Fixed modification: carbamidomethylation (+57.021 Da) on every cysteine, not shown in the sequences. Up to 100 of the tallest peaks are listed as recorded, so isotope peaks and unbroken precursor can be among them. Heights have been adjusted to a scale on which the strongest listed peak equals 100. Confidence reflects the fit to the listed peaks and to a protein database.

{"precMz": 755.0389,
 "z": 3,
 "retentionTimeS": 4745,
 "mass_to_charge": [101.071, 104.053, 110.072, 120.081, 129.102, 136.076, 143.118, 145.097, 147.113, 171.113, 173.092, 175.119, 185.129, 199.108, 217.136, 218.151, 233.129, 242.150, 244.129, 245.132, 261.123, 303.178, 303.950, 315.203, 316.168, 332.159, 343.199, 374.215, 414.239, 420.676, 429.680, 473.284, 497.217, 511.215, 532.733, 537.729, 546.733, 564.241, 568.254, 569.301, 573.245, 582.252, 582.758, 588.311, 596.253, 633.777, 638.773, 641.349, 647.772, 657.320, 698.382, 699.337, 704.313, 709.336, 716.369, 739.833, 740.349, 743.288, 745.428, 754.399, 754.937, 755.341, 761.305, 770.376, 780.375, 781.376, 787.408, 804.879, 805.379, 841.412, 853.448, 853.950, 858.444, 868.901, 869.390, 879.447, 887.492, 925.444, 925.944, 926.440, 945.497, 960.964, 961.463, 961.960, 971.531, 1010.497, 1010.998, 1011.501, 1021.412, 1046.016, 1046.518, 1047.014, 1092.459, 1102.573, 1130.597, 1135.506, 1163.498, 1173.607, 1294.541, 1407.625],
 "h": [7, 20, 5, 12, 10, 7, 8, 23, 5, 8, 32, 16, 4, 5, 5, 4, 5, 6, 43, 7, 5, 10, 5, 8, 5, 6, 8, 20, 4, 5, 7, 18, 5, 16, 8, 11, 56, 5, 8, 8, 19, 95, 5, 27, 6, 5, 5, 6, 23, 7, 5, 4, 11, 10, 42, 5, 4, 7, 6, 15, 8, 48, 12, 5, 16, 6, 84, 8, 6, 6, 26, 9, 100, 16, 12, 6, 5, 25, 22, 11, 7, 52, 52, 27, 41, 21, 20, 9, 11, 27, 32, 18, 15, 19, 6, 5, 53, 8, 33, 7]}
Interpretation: TAAVALQEEREDAVALCSMAK (high, 99%)
Mods: only the fixed ones; Molecular formula: C93H159N27O34S2; Calculated monoisotopic mass: 2262.0984 Da; Error: -1.6 ppm; Intensity explained: 35%; Backbone bonds with an ion: 14 of 20; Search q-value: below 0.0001; Protein match: Isobutyryl-CoA dehydrogenase, mitochondrial (Acad8, Q9D7B6); Organism: Mus musculus; Precursor neutral mass: 2262.095 Da; Stretches of unproven order: T1-A2, E9-D12, C17-M19
Assigned peaks: 101.07 is imm. Q, 104.05 is imm. M, 129.10 is y1-H2O+, 145.10 is a2+, 147.11 is y1+, 173.09 is b2+, 218.15 is y2+, 242.15 is int AAV, 244.13 is b3+, 245.13 is b3+ isotope, 315.20 is a4+, 343.20 is b4+, 414.24 is b5+, 596.25 is y5+, 657.32 is b12++, 709.34 is y6+, 740.35 is y13++, 780.38 is y7+, 781.38 is y7+ isotope, 804.88 is y14++, 805.38 is y14++ isotope, 868.90 is y15++, 879.45 is y8+, 925.44 is y16++, 925.94 is y16++ isotope, 926.44 is y16++ 2nd isotope, 960.96 is y17++, 961.46 is y17++ isotope, 961.96 is y17++ 2nd isotope, 1010.50 is y18++, 1011.00 is y18++ isotope, 1011.50 is y18++ 2nd isotope, 1046.02 is y19++, 1046.52 is y19++ isotope, 1047.01 is y19++ 2nd isotope
Another precursor seems to contribute: ADRDESSPYAAMLAAQDVAQR [z=3] - 175.12 is y1+, 303.18 is y2+, 374.22 is y3+, 473.28 is y4+, 588.31 is y5+, 716.37 is y6+, 761.31 is b7+, 787.41 is y7+, 858.44 is y8+, 971.53 is y9+, 1092.46 is b10+, 1102.57 is y10+, 1163.50 is b11+, 1173.61 is y11+, 1294.54 is b12+, 1407.63 is b13+

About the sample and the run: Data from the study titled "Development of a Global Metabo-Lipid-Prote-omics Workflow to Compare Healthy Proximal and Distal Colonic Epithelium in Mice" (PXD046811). Sample source (organism): Mus musculus. Experimental condition: genotype: wild type; health: healthy. Protease for the digest: trypsin. Fragmentation was carried out by HCD, with Q Exactive HF-X as the instrument.